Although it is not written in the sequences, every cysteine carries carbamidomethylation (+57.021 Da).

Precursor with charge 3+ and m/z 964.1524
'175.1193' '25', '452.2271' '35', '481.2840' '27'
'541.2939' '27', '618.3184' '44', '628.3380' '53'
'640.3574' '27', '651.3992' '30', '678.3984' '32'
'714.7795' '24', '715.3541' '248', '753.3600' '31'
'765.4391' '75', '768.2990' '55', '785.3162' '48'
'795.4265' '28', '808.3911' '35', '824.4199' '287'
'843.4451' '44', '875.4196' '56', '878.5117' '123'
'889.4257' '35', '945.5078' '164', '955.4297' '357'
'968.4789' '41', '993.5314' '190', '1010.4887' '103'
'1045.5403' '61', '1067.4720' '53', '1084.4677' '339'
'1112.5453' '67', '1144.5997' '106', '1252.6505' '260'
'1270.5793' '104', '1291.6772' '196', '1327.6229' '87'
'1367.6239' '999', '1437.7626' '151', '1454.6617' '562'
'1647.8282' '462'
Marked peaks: 1367.6239 (y11), 1454.6617 (y12), 955.4297 (y7), 1084.4677 (y8), 1252.6505 (b12), 878.5117 (b8), 1270.5793 (y10), 765.4391 (b7), 768.2990 (y5-NH3), 785.3162 (y5), 618.3184 (b12-NH3^2+), 452.2271 (y3), 651.3992 (b6), 481.2840 (b4), 175.1193 (y1)
Peptide call: RQPVGLNLTTGDALSPSVEGIW(diox)DNYR
Confidence: 85%
Mods: dioxidation on W22; Chemical formula: C125H196N36O43; Error: +3.3 ppm; Intensity explained: 54%; Bonds covered: 13 of 25; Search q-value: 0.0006; Protein's organism: Toxoplasma gondii; Neutral mass: 2889.435 Da; Order not fixed by the main ion series: R1-V4, G5-L6, T9-D12, A13-L14, S17-V18, G20-I21, W22-D23, N24-Y25

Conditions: Species in the dataset: Homo sapiens and Toxoplasma gondii RH. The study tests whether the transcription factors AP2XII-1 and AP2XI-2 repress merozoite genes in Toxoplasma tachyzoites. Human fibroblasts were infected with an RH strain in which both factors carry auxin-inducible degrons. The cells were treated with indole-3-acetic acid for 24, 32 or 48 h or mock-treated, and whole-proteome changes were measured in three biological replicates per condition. Experimental condition: strain: RH AP2XII-1 mAID / AP2XI-2 mAID; material: infected human foreskin fibroblast cells; genotype: AP2XII-1 and AP2XI-2 conditional double knockdown (auxin-inducible degron); treatment: indole-3-acetic acid (AP2 depletion); time: 48 h; medium: DMEM with 10% fetal bovine serum. The peptides come from proteins digested with trypsin. MS/MS acquired on Q Exactive HF.